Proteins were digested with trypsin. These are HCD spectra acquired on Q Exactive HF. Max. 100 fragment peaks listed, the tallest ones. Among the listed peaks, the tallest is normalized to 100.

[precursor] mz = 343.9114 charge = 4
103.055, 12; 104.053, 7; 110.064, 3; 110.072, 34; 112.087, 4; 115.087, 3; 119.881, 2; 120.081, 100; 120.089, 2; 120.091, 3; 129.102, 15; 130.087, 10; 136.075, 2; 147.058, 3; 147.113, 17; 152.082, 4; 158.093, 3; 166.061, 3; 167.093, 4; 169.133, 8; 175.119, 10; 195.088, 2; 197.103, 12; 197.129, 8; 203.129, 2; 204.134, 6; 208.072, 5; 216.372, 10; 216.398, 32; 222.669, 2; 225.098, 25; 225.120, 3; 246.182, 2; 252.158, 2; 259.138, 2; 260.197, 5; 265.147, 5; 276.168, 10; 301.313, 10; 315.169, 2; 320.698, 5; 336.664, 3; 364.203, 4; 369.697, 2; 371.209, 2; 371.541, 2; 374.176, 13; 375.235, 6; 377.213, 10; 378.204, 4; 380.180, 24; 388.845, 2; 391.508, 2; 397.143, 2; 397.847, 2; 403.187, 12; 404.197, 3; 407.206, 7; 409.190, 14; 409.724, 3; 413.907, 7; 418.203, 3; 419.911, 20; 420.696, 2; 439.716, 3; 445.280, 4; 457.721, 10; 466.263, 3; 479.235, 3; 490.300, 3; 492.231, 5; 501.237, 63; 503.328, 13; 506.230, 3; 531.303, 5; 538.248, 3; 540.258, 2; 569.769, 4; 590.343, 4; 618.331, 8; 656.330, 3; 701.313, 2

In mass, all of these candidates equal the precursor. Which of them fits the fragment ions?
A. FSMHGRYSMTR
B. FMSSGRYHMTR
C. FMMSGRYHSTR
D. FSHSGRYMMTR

Candidate D: FSHSGRYMMTR.

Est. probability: 0.99
Peak annotations: 175.119 [y1] | 276.168 [y2] | 407.206 [y3] | 538.248 [y4] | 701.313 [y5] | 457.721 [y7++] | 501.237 [y8++] | 569.769 [y9++] | 380.180 [y9+++] | 409.190 [y10+++] | 336.664 [b6++] | 158.093 [y1-NH3] | 259.138 [y2-NH3] | 420.696 [y6-NH3++] | 492.231 [y8-H2O++] | 197.103 [int(SH-CO)] | 225.098 [int(SH)] | 104.053 [imm M] | 110.072 [imm H] | 112.087 [imm R-NH3] | 120.081 [imm F] | 136.075 [imm Y]